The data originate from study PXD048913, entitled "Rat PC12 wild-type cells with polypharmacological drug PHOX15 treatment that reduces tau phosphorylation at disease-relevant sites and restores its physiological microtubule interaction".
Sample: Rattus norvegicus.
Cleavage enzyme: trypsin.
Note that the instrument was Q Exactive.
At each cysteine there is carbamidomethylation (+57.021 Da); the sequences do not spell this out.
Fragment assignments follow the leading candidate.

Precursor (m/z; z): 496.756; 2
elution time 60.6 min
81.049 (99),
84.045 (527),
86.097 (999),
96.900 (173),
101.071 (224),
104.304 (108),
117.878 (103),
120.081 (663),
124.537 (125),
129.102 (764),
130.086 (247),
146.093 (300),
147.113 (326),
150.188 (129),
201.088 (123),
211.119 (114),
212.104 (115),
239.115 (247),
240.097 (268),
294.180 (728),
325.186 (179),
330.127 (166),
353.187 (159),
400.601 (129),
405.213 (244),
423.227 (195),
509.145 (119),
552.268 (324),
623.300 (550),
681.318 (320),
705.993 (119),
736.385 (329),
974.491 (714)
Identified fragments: 86.097 imm(L/I), 129.102 y1-H2O, 294.180 y2, 120.081 imm(F), 623.300 y5, 84.045 imm(E-H2O), 736.385 y6, 147.113 y1, 552.268 y4, 681.318 b6-H2O, 240.097 b2-NH3, 130.086 y1-NH3, 239.115 b2-H2O, 405.213 y3-H2O, 101.071 a1, 423.227 y3, 330.127 int. AEE, 353.187 b3-NH3, 201.088 int. AE
Candidate: QQIAEEFK (0.99)
Modified residues: none
Matched intensity: 75%
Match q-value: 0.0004
Protein: Annexin A5 (Anxa5, P14668)
Taxon: Rattus norvegicus
Measured neutral mass: 991.497 Da
Stretches of unproven order: none